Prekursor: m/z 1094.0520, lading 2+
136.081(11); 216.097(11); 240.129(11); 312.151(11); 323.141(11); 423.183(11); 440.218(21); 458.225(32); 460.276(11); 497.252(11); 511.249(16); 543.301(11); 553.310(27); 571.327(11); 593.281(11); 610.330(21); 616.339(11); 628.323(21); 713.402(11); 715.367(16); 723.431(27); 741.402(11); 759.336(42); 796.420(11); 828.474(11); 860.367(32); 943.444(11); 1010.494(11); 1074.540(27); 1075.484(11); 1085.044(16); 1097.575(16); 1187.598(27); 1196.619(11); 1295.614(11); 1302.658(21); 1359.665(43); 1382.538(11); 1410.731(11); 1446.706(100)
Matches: {"EISQLGISGDITLTSANHAM(+15.99)I": "secure"}
Modified residues: oxidation on M20; Monoisotopic mass: 2186.0889 Da; Bond coverage: 10 of 20; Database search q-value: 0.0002; From protein: Galectin-3 (Lgals3, P16110); Position in protein: 244-264; Organism: Mus musculus; Residues the ladder does not order: E1-Q4, T12-L13, S15-I21
Peak assignments:
136.081(11) ?; 216.097(11) int. SQ; 240.129(11) ?; 312.151(11) b(3)-H2O; 323.141(11) ?; 423.183(11) ?; 440.218(21) b(4)-H2O; 458.225(32) b(4); 460.276(11) ?; 497.252(11) ?; 511.249(16) ?; 543.301(11) ?; 553.310(27) b(5)-H2O; 571.327(11) b(5); 593.281(11) ?; 610.330(21) b(6)-H2O; 616.339(11) ?; 628.323(21) b(6); 713.402(11) ?; 715.367(16) ?; 723.431(27) b(7)-H2O; 741.402(11) b(7); 759.336(42) y(7); 796.420(11) ?; 828.474(11) b(8); 860.367(32) y(8); 943.444(11) ?; 1010.494(11) ?; 1074.540(27) y(10); 1075.484(11) ?; 1085.044(16) precursor-H2O++; 1097.575(16) ?; 1187.598(27) y(11); 1196.619(11) b(12)-H2O; 1295.614(11) ?; 1302.658(21) y(12); 1359.665(43) y(13); 1382.538(11) ?; 1410.731(11) b(14)-H2O; 1446.706(100) y(14)

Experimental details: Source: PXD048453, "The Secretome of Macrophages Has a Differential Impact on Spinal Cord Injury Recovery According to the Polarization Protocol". Biological source: Mus musculus. Sample conditions: strain: C57BL/6; material: secretome (conditioned medium) of spleen-derived macrophages; medium: RPMI with 1% penicillin-streptomycin (serum-free, 12 h conditioning). Digestion was done with trypsin. Acquired on TripleTOF 6600.